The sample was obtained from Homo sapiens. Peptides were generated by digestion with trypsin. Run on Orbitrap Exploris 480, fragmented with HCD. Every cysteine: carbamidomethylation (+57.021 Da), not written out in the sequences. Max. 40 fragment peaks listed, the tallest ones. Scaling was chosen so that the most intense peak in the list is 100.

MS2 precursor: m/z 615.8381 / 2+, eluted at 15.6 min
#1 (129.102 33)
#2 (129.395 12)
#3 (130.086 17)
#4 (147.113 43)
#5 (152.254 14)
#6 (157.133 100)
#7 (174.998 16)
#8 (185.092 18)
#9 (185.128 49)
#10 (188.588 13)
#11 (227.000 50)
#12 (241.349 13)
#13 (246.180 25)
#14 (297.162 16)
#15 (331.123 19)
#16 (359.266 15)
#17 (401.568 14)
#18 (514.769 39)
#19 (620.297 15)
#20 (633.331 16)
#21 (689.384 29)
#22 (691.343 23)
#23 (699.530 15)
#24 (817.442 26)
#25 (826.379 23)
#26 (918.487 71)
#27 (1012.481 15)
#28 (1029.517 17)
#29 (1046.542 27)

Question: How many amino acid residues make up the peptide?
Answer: A total of 11 residues.

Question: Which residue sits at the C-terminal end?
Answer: Residue: lysine (K).

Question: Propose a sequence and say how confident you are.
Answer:
#1 ALQTQNSEIVK	firm, 99%

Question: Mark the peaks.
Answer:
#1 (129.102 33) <y1-H2O>
#2 (129.395 12) <none>
#3 (130.086 17) <y1-NH3>
#4 (147.113 43) <y1>
#5 (152.254 14) <none>
#6 (157.133 100) <a2>
#7 (174.998 16) <none>
#8 (185.092 18) <none>
#9 (185.128 49) <b2>
#10 (188.588 13) <none>
#11 (227.000 50) <none>
#12 (241.349 13) <none>
#13 (246.180 25) <y2>
#14 (297.162 16) <none>
#15 (331.123 19) <int. NSE>
#16 (359.266 15) <y3>
#17 (401.568 14) <none>
#18 (514.769 39) <y9-H2O^2>
#19 (620.297 15) <none>
#20 (633.331 16) <none>
#21 (689.384 29) <y6>
#22 (691.343 23) <none>
#23 (699.530 15) <none>
#24 (817.442 26) <y7>
#25 (826.379 23) <none>
#26 (918.487 71) <y8>
#27 (1012.481 15) <none>
#28 (1029.517 17) <y9-NH3>
#29 (1046.542 27) <y9>

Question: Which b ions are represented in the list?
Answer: b2.

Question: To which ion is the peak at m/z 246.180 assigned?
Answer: m/z 246.180 represents y2, namely the last 2 residues (VK), charge 1+.

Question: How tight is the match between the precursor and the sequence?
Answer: Theoretical m/z = 615.8381, thus error = +0.1 ppm.